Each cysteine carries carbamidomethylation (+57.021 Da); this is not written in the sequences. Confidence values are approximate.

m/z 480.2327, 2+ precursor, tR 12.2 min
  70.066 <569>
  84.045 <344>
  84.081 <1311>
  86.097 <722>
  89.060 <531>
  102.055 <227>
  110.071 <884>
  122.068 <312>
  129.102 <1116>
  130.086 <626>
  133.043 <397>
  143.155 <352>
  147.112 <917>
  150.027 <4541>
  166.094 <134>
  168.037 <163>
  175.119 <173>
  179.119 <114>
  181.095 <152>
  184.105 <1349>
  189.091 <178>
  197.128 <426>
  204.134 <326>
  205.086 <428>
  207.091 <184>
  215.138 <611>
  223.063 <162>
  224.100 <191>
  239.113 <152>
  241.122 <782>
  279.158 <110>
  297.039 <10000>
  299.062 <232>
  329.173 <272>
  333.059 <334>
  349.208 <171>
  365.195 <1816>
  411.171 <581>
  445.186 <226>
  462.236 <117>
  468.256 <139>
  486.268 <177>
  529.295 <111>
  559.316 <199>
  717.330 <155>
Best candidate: ELCAHTTK 90%
Mods: only the fixed ones
Theoretical neutral mass: 958.4542 Da
Bonds covered: 5 of 7
Protein match: DUF5736 domain-containing protein (A0A3Q0KQF3)
Residues: 191-198
Organism: Schistosoma mansoni
Order not shown by the fragments: E1-L2
Peak assignments:
84.08  imm. K-NH3
129.10  y1-H2O
147.11  y1
110.07  imm. H
86.10  imm. L/I
130.09  y1-NH3
215.14  a2
133.04  imm. C(cam)
84.05  imm. E-H2O
102.06  a1
486.27  y4
349.21  y3
717.33  y6
468.26  y4-H2O
279.16  y5++

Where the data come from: The sample was taken from Schistosoma mansoni. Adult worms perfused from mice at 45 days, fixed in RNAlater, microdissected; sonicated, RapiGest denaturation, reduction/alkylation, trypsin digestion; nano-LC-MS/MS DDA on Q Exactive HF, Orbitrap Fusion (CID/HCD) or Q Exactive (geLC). Experimental condition: material: male head; time: adult, 45 days after mouse infection; sex: male. The enzyme used for digestion was trypsin.